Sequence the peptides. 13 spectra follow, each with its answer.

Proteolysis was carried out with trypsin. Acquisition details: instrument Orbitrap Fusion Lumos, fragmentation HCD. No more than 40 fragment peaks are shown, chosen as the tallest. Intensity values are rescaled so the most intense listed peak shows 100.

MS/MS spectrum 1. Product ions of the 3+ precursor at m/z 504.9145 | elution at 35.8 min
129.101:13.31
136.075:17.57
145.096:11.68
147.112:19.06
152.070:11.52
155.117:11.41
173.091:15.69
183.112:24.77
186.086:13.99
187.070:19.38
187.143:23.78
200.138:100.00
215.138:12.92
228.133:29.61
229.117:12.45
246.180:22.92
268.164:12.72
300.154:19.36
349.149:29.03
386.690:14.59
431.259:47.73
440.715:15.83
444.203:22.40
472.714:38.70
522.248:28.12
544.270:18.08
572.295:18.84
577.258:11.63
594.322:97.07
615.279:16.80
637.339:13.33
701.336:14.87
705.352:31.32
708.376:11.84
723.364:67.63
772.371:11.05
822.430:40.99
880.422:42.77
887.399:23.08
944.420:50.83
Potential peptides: {"NLTSQM(ox)VEYGQVK": "99%"}
Bond coverage: 8 of 12
Peaks accounted for: 147.112 y1, 246.180 y2, 431.259 y4, 594.322 y5, 723.364 y6, 822.430 y7, 228.133 b2, 544.270 b5, 129.101 y1-H2O, 705.352 y6-H2O, 200.138 a2, 186.086 internal-GQ, 187.143 internal-LT-CO, 215.138 internal-LT, 229.117 internal-VE, 349.149 internal-YGQ, 136.075 immonium Y

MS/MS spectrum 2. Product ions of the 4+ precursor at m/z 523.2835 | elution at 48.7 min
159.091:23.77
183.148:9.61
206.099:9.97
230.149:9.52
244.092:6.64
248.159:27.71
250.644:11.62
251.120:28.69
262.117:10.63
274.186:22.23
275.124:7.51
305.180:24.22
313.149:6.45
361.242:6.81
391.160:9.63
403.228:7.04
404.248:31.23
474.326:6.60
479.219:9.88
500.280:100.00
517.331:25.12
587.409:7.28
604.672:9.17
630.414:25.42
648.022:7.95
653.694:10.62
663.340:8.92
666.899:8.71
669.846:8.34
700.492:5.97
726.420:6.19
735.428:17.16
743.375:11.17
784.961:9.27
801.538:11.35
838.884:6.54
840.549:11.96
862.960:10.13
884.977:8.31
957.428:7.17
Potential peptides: {"MFNEVHSIHGHTLLLITK": "99%"}
Bond coverage: 11 of 17
Peaks accounted for: 248.159 y2, 361.242 y3, 474.326 y4, 587.409 y5, 700.492 y6, 801.538 y7, 666.899 y12²⁺, 735.428 y13²⁺, 784.961 y14²⁺, 604.672 y16³⁺, 653.694 y17³⁺, 230.149 y2-H2O, 726.420 y13-H2O²⁺, 251.120 a2, 391.160 internal-FNE

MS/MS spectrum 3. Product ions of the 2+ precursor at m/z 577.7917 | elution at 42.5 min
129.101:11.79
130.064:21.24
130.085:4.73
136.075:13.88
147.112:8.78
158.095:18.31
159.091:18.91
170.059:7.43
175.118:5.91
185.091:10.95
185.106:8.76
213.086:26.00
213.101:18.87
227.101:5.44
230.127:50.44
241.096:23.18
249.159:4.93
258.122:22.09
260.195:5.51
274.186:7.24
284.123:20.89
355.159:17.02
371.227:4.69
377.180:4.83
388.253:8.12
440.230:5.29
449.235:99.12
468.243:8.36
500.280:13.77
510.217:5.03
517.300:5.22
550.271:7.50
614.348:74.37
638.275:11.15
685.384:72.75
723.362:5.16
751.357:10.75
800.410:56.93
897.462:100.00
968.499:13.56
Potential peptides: {"WAPDAPEQLK": "99%"}
Bond coverage: 9 of 9
Peaks accounted for: 147.112 y1, 260.195 y2, 388.253 y3, 517.300 y4, 614.348 y5, 685.384 y6, 800.410 y7, 897.462 y8, 449.235 y8²⁺, 968.499 y9, 258.122 b2, 129.101 y1-H2O, 130.085 y1-NH3, 371.227 y3-NH3, 440.230 y8-H2O²⁺, 230.127 a2, 185.091 internal-PD-CO, 213.086 internal-PD, 227.101 internal-PE, 284.123 internal-APD, 355.159 internal-PEQ, 468.243 internal-PEQL, 510.217 internal-PDAPE, 638.275 internal-PDAPEQ, 159.091 immonium W

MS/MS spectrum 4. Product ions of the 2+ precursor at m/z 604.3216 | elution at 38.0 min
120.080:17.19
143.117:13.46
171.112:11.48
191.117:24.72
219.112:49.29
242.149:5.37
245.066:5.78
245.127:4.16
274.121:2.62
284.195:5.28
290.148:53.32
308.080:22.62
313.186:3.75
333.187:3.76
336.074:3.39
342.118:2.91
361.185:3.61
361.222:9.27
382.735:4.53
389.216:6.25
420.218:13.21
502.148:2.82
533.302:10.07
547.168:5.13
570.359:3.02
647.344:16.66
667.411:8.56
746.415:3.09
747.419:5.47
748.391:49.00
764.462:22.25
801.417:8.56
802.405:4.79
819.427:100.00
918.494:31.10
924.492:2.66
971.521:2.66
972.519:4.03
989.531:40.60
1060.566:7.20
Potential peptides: {"FAAVATNLSTGR": "99%"}
Bond coverage: 9 of 11
Peaks accounted for: 333.187 y3, 420.218 y4, 533.302 y5, 647.344 y6, 748.391 y7, 819.427 y8, 918.494 y9, 989.531 y10, 1060.566 y11, 219.112 b2, 290.148 b3, 389.216 b4, 801.417 y8-H2O, 802.405 y8-NH3, 971.521 y10-H2O, 191.117 a2, 361.222 a4, 143.117 internal-AV-CO, 171.112 internal-AV, 242.149 internal-AAV, 313.186 internal-AAVA, 120.080 immonium F

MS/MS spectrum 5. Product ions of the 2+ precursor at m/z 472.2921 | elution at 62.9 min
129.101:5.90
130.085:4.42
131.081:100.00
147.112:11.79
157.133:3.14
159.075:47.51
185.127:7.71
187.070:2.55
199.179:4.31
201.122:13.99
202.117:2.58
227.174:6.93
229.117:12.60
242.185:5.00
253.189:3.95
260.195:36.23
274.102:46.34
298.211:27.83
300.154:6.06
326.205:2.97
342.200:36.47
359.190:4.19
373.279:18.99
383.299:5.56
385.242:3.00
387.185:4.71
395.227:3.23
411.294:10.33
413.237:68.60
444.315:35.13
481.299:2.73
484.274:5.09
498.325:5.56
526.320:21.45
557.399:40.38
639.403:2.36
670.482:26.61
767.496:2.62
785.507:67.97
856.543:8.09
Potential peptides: {"SADLLAILK": "99%"}
Bond coverage: 8 of 8
Peaks accounted for: 147.112 y1, 260.195 y2, 373.279 y3, 444.315 y4, 557.399 y5, 670.482 y6, 785.507 y7, 856.543 y8, 159.075 b2, 274.102 b3, 387.185 b4, 129.101 y1-H2O, 130.085 y1-NH3, 242.185 y2-H2O, 767.496 y7-H2O, 131.081 a2, 359.190 a4, 157.133 internal-LA-CO, 185.127 internal-LA, 187.070 internal-AD, 199.179 internal-LL-CO, 201.122 internal-DL-CO, 227.174 internal-LL, 229.117 internal-DL, 298.211 internal-LLA, 300.154 internal-ADL, 342.200 internal-DLL, 411.294 internal-LLAI, 413.237 internal-ADLL

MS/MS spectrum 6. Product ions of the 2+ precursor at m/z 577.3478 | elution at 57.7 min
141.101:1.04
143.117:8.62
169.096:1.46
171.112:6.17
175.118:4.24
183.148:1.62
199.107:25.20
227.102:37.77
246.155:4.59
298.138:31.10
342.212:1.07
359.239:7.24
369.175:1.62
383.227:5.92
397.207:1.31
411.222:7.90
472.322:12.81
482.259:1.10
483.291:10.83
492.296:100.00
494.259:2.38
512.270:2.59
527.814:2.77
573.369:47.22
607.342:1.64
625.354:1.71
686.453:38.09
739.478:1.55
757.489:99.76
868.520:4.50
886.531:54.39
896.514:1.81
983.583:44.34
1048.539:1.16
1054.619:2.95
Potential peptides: {"VAPEALTLLAR": "99%"}
Bond coverage: 10 of 10
Peaks accounted for: 175.118 y1, 246.155 y2, 359.239 y3, 472.322 y4, 573.369 y5, 686.453 y6, 757.489 y7, 886.531 y8, 983.583 y9, 492.296 y9²⁺, 1054.619 y10, 527.814 y10²⁺, 171.112 b2, 397.207 b4, 342.212 y3-NH3, 739.478 y7-H2O, 868.520 y8-H2O, 483.291 y9-H2O²⁺, 143.117 a2, 141.101 internal-AP-CO, 169.096 internal-AP, 199.107 internal-PE-CO, 227.102 internal-PE, 298.138 internal-APE, 369.175 internal-APEA, 411.222 internal-PEAL, 512.270 internal-PEALT, 625.354 internal-PEALTL

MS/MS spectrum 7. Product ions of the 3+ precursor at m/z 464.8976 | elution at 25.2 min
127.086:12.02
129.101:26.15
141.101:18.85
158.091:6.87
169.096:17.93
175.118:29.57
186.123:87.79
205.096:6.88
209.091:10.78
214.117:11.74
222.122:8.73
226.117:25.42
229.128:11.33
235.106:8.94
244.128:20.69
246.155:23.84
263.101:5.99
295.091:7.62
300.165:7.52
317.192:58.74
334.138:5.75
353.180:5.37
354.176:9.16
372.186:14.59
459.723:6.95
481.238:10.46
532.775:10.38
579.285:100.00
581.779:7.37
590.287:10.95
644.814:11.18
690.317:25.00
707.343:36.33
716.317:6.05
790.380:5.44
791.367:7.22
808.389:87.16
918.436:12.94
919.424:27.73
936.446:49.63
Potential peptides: {"NVDKQTQDFAAR": "99%"}
Bond coverage: 9 of 11
Peaks accounted for: 175.118 y1, 246.155 y2, 317.192 y3, 579.285 y5, 707.343 y6, 354.176 y6²⁺, 808.389 y7, 936.446 y8, 532.775 y9²⁺, 590.287 y10²⁺, 214.117 b2, 158.091 y1-NH3, 229.128 y2-NH3, 300.165 y3-NH3, 690.317 y6-NH3, 790.380 y7-H2O, 791.367 y7-NH3, 918.436 y8-H2O, 919.424 y8-NH3, 459.723 y8-H2O²⁺, 581.779 y10-NH3²⁺, 186.123 a2, 235.106 internal-DF-CO, 244.128 internal-DK, 263.101 internal-DF, 334.138 internal-DFA, 372.186 internal-DKQ

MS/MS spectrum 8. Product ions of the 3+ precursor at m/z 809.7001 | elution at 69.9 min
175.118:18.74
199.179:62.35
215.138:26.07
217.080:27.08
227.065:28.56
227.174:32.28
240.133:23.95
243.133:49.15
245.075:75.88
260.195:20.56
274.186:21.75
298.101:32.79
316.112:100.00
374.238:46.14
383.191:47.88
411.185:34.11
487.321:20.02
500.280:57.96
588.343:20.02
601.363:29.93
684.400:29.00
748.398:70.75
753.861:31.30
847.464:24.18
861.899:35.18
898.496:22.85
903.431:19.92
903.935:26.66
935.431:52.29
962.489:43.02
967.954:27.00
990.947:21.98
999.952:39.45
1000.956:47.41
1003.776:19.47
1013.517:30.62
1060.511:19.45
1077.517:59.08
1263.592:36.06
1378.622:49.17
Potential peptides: {"EDALEFSEKDWDDVM(ox)NLNIK": "99%"}
Bond coverage: 16 of 19
Peaks accounted for: 260.195 y2, 374.238 y3, 487.321 y4, 601.363 y5, 748.398 y6, 847.464 y7, 962.489 y8, 1077.517 y9, 1263.592 y10, 1378.622 y11, 753.861 y12²⁺, 861.899 y14²⁺, 935.431 y15²⁺, 999.952 y16²⁺, 245.075 b2, 316.112 b3, 684.400 y6-CH4SO, 898.496 y8-CH4SO, 1013.517 y9-CH4SO, 903.431 y15-CH4SO²⁺, 967.954 y16-CH4SO²⁺, 990.947 y16-H2O²⁺, 227.065 b2-H2O, 298.101 b3-H2O, 411.185 b4-H2O, 217.080 a2, 215.138 internal-LE-CO, 243.133 internal-LE, 903.935 y15-CH4SO²⁺ iso1

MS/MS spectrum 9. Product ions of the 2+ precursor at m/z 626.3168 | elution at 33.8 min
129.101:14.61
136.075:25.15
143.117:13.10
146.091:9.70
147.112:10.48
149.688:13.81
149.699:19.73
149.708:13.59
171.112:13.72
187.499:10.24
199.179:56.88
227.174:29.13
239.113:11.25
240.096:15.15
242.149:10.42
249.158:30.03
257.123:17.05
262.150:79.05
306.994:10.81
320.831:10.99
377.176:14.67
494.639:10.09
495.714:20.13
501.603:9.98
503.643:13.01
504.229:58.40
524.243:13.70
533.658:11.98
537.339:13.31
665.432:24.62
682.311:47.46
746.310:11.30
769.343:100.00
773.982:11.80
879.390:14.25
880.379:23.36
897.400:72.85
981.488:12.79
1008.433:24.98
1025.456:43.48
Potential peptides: {"LLQQSGTFDSR": "99%"}
Bond coverage: 7 of 10
Peaks accounted for: 262.150 y2, 377.176 y3, 524.243 y4, 682.311 y6, 769.343 y7, 897.400 y8, 1025.456 y9, 227.174 b2, 879.390 y8-H2O, 880.379 y8-NH3, 1008.433 y9-NH3, 504.229 y9-H2O²⁺, 199.179 a2, 242.149 internal-LQ, 257.123 internal-QQ

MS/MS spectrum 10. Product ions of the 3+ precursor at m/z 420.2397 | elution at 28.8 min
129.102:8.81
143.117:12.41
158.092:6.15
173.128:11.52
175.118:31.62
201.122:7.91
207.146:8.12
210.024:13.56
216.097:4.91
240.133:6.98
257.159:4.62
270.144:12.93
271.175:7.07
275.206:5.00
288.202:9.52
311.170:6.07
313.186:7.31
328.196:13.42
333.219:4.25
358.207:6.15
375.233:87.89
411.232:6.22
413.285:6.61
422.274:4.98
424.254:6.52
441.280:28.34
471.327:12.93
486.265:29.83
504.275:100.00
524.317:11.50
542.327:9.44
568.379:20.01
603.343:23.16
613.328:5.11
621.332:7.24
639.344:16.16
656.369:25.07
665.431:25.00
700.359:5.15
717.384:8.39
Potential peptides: {"KQAITNVESIR": "99%"}
Bond coverage: 9 of 10
Peaks accounted for: 175.118 y1, 288.202 y2, 375.233 y3, 504.275 y4, 603.343 y5, 717.384 y6, 257.159 b2, 328.196 b3, 441.280 b4, 542.327 b5, 656.369 b6, 158.092 y1-NH3, 271.175 y2-NH3, 358.207 y3-NH3, 486.265 y4-H2O, 700.359 y6-NH3, 240.133 b2-NH3, 311.170 b3-NH3, 424.254 b4-NH3, 524.317 b5-H2O, 639.344 b6-NH3, 413.285 a4, 173.128 internal-SI-CO, 201.122 internal-SI, 216.097 internal-TN, 313.186 internal-QAI

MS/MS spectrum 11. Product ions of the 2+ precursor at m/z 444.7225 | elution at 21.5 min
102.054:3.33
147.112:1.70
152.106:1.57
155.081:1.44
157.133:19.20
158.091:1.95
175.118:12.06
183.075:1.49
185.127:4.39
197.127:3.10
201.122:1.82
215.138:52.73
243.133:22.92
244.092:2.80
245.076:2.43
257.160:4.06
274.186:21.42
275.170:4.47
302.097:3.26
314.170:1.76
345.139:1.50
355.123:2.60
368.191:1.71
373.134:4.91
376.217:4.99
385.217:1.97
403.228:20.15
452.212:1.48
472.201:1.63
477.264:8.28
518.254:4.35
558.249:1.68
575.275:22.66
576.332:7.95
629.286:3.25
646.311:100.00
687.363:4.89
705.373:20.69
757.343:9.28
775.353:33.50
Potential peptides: {"LEAGDEVR": "99%"}
Bond coverage: 7 of 7
Peaks accounted for: 175.118 y1, 274.186 y2, 403.228 y3, 518.254 y4, 575.275 y5, 646.311 y6, 775.353 y7, 243.133 b2, 314.170 b3, 158.091 y1-NH3, 257.160 y2-NH3, 385.217 y3-H2O, 558.249 y5-NH3, 629.286 y6-NH3, 757.343 y7-H2O, 215.138 a2, 244.092 internal-AGD, 245.076 internal-DE, 302.097 internal-GDE, 373.134 internal-EAGD, 102.054 immonium E

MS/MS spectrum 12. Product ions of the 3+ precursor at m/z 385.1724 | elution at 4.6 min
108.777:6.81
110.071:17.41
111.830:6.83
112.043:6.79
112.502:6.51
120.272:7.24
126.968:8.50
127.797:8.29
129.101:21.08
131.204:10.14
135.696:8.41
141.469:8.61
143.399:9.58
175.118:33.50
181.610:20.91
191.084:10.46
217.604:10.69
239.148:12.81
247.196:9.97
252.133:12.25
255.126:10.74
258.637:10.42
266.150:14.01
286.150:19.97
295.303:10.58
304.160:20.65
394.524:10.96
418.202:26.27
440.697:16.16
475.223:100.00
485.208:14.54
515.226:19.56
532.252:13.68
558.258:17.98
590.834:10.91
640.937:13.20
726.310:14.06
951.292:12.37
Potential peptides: {"KM(ox)AGQM(ox)GNER": "99%"}
Bond coverage: 5 of 9
Peaks accounted for: 175.118 y1, 304.160 y2, 418.202 y3, 475.223 y4, 532.252 b5, 286.150 y2-H2O, 558.258 y5-CH4SO, 515.226 b5-NH3

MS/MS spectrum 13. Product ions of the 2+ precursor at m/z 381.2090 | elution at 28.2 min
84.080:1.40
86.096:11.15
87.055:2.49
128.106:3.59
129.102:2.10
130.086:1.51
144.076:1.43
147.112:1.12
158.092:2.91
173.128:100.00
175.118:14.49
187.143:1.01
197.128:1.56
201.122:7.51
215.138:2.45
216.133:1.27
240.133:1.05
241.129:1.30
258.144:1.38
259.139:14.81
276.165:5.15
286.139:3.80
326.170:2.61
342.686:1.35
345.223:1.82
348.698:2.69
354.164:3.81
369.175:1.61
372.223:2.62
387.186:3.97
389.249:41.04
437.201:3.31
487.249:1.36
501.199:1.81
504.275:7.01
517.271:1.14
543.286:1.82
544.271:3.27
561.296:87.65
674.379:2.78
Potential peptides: {"SLGDITR": "99%"}
Bond coverage: 6 of 6
Peaks accounted for: 175.118 y1, 276.165 y2, 389.249 y3, 504.275 y4, 561.296 y5, 674.379 y6, 201.122 b2, 258.144 b3, 158.092 y1-NH3, 259.139 y2-NH3, 372.223 y3-NH3, 487.249 y4-NH3, 543.286 y5-H2O, 544.271 y5-NH3, 240.133 b3-H2O, 173.128 a2, 187.143 internal-IT-CO, 197.128 internal-IT-H2O, 215.138 internal-IT, 286.139 internal-LGD, 387.186 internal-GDIT, 86.096 immonium L/I